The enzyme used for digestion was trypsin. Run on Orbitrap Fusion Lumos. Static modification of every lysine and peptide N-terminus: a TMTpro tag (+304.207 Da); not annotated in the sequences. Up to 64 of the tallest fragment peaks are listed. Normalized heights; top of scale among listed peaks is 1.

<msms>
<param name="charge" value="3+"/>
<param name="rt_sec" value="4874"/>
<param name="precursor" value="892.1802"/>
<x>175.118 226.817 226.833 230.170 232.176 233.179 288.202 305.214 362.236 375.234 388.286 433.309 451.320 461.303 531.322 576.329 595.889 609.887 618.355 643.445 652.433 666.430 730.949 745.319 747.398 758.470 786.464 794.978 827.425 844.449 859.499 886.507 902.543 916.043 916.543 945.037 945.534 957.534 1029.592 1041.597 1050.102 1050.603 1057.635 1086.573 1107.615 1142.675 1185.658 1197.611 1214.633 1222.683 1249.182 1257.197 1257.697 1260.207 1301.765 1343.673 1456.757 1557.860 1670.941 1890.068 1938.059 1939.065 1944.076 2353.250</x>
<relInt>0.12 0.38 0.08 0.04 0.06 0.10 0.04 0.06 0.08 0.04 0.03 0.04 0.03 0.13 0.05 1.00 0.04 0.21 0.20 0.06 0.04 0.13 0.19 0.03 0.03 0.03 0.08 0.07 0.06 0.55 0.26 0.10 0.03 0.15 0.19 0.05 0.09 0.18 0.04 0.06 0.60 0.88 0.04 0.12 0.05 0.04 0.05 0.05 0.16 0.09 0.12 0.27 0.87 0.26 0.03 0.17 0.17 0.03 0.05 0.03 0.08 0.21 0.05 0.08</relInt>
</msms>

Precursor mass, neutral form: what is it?
2673.519 Da, obtained as 3 × (m/z − 1.00728).

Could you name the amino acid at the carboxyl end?
Arginine (R).

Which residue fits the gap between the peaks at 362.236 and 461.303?
The observed gap, 99.067, agrees with the residue mass of valine (V), 99.068.

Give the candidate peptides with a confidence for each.
GVDPLKLEQELPESGVSLR [confident, 99%]

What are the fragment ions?
175.118 y(1), 288.202 y(2), 305.214 cleaved tag, 362.236 b(1), 375.234 y(3), 433.309 a(2), 461.303 b(2), 531.322 y(5), 576.329 b(3), 609.887 b(6)(2+), 618.355 y(6), 643.445 internal PLK, 666.430 b(7)(2+), 730.949 b(8)(2+), 747.398 y(7), 758.470 a(5), 786.464 b(5), 794.978 b(9)(2+), 827.425 y(8)-NH3, 844.449 y(8), 859.499 b(10)(2+), 886.507 precursor-NH3(3+), 916.043 b(11)(2+), 916.543 b(11)(2+) 13C, 945.037 y(14)(2+), 945.534 y(14)(2+) 13C, 957.534 y(9), 1041.597 y(16)-NH3(2+), 1050.102 y(16)(2+), 1050.603 y(16)(2+) 13C, 1086.573 y(10), 1107.615 y(17)(2+), 1185.658 b(17)-NH3(2+), 1197.611 y(11)-NH3, 1214.633 y(11), 1343.673 y(12), 1456.757 y(13)

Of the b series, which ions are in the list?
b1, b2, b3, b5, b6, b7, b8, b9, b10 and b11.

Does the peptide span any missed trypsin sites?
1: after K6.

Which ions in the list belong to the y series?
y1, y2, y3, y5, y6, y7, y8, y9, y10, y11, y12, y13, y14, y16 and y17.

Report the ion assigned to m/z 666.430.
The annotation at m/z 666.430 is b(7)(2+), which stands for the first 7 residues (GVDPLKL), charge 2+.